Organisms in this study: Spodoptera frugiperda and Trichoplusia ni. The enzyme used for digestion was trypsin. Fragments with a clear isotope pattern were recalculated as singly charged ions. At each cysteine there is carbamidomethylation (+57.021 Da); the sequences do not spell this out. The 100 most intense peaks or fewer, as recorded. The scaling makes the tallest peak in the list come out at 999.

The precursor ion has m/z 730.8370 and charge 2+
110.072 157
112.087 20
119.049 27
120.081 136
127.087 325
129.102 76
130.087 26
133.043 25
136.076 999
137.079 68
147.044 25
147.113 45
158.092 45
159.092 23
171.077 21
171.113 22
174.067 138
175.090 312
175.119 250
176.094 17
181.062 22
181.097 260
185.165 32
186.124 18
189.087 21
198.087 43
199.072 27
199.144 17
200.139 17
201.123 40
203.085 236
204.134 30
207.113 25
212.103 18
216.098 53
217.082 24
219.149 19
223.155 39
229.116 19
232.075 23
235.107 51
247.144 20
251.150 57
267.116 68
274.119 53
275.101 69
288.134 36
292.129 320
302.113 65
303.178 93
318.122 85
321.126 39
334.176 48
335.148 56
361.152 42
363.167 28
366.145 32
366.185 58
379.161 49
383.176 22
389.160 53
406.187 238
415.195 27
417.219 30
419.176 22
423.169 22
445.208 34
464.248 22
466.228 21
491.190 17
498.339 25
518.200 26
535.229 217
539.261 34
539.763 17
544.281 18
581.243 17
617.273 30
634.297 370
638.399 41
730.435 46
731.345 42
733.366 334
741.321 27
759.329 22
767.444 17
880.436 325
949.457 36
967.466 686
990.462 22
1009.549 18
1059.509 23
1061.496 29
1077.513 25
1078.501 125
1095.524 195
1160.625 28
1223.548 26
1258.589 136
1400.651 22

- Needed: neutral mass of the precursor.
  Neutral mass: 1459.659 Da; formula: (m/z − 1.00728) × 2.

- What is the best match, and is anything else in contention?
  1. AMYQSFVVEACR [secure, 99%]

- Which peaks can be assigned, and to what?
  112.087: R-17 immonium
120.081: F immonium
133.043: C(cam) immonium
136.076: Y immonium
137.079: Y immonium iso1
158.092: y1-17
175.090: a2
175.119: y1
176.094: a2 iso1
198.087: int. QS-18
199.144: int. VV
201.123: int. VE-28
203.085: b2
207.113: int. SF-28
216.098: int. QS
219.149: int. FV-28
229.116: int. VE
232.075: int. AC
235.107: int. SF
247.144: int. FV
292.129: int. YQ
318.122: y2-17
334.176: int. SFV
335.148: y2
361.152: int. YQS-18
363.167: int. QSF
366.145: b3
379.161: int. YQS
389.160: y3-17
406.187: y3
423.169: int. MYQ
518.200: y4-17
535.229: y4
539.261: y9-18^2+
539.763: y9-18^2+ iso1
581.243: b5
617.273: y5-17
634.297: y5
733.366: y6
880.436: y7
949.457: y8-18
967.466: y8
1077.513: y9-18
1078.501: y9-17
1095.524: y9
1258.589: y10